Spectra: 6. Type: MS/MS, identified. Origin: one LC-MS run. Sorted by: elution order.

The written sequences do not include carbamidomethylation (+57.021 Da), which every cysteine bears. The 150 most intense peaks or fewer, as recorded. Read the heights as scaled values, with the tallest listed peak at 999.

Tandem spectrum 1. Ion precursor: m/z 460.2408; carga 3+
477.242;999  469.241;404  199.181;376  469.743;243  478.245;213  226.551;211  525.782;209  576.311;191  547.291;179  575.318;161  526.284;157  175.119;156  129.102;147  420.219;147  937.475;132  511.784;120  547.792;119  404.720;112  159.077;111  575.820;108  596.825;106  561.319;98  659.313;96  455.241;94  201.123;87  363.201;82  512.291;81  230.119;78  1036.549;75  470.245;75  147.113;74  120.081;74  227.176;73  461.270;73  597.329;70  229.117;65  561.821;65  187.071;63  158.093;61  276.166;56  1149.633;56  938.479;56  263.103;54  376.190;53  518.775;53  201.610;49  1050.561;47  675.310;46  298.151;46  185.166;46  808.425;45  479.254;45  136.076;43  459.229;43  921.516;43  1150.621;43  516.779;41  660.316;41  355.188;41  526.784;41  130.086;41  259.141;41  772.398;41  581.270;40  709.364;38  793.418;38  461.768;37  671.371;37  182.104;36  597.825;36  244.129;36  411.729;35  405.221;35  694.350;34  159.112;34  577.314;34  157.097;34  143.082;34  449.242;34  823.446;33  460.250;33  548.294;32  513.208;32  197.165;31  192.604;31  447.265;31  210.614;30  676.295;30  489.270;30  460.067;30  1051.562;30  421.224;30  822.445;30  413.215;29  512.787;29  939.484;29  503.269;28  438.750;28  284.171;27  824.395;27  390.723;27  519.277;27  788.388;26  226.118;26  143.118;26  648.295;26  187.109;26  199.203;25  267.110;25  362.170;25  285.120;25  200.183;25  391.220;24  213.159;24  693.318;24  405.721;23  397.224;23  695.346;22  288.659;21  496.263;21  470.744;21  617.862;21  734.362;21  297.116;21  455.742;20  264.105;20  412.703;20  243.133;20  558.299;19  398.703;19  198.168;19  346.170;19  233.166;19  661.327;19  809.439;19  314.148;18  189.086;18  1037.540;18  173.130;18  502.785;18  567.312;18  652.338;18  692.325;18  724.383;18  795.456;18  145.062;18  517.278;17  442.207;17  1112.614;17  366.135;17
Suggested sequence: DAVGDRLYLSNR - fairly high, 90%
Mods: none; Share of listed intensity explained: 14%; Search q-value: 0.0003
Peak labels: 136.08 [imm Y], 158.09 [y1-NH3], 159.08 [a2], 175.12 [y1], 187.07 [b2], 355.19 [b7-H2O²⁺], 376.19 [y3], 489.27 [y4], 518.78 [y8²⁺], 519.28 [y8²⁺ isotope], 547.29 [y9²⁺], 547.79 [y9²⁺ isotope], 548.29 [y9²⁺ 2nd isotope], 596.83 [y10²⁺], 597.33 [y10²⁺ isotope], 652.34 [y5], 709.36 [b7-H2O], 921.52 [y7], 1036.55 [y8]

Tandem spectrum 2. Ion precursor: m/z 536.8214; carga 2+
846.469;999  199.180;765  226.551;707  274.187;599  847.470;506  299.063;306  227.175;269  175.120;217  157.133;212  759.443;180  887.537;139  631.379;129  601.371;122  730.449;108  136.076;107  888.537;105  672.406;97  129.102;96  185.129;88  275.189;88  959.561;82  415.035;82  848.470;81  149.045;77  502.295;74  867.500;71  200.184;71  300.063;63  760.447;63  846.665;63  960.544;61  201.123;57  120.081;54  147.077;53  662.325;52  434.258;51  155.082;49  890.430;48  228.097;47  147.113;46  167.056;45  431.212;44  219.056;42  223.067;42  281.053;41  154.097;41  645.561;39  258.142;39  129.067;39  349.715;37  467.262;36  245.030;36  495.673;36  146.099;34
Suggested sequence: LLSSAVLDVR - high, 99%
Mods: none; Share of listed intensity explained: 56%; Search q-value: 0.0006
Peak labels: 175.12 [y1], 199.18 [a2], 200.18 [a2 isotope], 201.12 [int. LS], 227.18 [b2], 274.19 [y2], 275.19 [y2 isotope], 502.30 [y4], 601.37 [y5], 672.41 [y6], 759.44 [y7], 760.45 [y7 isotope], 846.47 [y8], 847.47 [y8 isotope], 848.47 [y8 2nd isotope], 959.56 [y9]

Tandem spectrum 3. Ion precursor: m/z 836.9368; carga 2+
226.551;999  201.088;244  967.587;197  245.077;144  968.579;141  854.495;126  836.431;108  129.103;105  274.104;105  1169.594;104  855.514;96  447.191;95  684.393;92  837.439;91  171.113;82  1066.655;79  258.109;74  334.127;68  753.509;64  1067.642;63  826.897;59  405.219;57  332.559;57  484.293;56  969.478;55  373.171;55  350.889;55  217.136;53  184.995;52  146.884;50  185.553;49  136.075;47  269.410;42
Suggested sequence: AVLKIDDVIVSGEAED - fairly high, 90%
Mods: none; Share of listed intensity explained: 26%; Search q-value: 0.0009
Peak labels: 171.11 [b2], 245.08 [y2-H2O], 258.11 [int. GEA], 274.10 [int. SGE], 334.13 [y3], 373.17 [int. VSGE], 484.29 [b9²⁺], 854.50 [b8], 967.59 [b9], 1066.66 [b10]

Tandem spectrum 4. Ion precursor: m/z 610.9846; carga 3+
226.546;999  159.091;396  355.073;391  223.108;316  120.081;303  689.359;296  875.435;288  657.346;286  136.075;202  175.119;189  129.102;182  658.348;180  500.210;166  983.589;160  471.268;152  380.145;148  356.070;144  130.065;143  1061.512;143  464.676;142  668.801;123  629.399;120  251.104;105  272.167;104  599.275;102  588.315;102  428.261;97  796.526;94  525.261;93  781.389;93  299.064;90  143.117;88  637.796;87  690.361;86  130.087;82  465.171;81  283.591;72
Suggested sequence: RLASFQGDWLWQAPR - high, 99%
Mods: none; Share of listed intensity explained: 31%; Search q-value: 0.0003
Peak labels: 120.08 [imm F], 159.09 [imm W], 175.12 [y1], 428.26 [b4], 471.27 [y4], 657.35 [y5], 658.35 [y5 isotope], 781.39 [y13²⁺], 875.44 [b8], 1061.51 [b9]

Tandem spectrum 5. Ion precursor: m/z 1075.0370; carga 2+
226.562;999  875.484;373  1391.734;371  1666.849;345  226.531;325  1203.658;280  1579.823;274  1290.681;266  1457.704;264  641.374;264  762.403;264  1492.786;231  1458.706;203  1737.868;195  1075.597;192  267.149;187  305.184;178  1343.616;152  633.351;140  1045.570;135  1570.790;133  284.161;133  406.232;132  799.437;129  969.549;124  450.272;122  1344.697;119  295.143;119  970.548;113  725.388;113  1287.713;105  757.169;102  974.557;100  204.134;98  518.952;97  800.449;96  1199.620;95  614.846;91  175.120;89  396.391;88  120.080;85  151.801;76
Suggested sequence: FFVNAINGSDDGLGTPQGALR - fairly high, 90%
Mods: none; Share of listed intensity explained: 26%; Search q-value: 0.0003
Peak labels: 120.08 [imm F], 175.12 [y1], 267.15 [a2], 295.14 [b2], 641.37 [y6], 725.39 [y7-NH3], 799.44 [y8], 969.55 [y10], 970.55 [y10 isotope], 1199.62 [y12], 1457.70 [y15], 1458.71 [y15 isotope], 1570.79 [y16], 1737.87 [y18-H2O]

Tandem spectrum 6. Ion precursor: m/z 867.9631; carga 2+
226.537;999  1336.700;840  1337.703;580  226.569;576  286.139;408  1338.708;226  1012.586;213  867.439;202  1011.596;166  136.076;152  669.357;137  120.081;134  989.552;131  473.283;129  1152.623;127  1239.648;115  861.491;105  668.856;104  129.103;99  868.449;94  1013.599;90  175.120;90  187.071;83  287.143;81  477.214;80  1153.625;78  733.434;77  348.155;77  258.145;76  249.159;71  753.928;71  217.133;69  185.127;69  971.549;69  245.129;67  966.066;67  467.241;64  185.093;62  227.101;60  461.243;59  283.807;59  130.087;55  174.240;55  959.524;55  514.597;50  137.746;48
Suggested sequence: ADVLPSYQQFIGQLR - high, 99%
Mods: none; Share of listed intensity explained: 52%; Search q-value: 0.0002
Peak labels: 120.08 [imm F], 136.08 [imm Y], 175.12 [y1], 185.09 [int. PS], 187.07 [b2], 258.15 [a3], 286.14 [b3], 287.14 [b3 isotope], 348.16 [int. PSY], 473.28 [y4], 668.86 [y11²⁺], 669.36 [y11²⁺ isotope], 733.43 [y6], 861.49 [y7], 989.55 [y8], 1152.62 [y9], 1153.63 [y9 isotope], 1239.65 [y10], 1336.70 [y11], 1337.70 [y11 isotope], 1338.71 [y11 2nd isotope]

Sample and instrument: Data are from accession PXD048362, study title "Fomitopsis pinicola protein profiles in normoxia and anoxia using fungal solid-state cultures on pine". This one is from Fomitopsis pinicola. The proteins underwent trypsin digestion. Spectra from Orbitrap Exploris 480.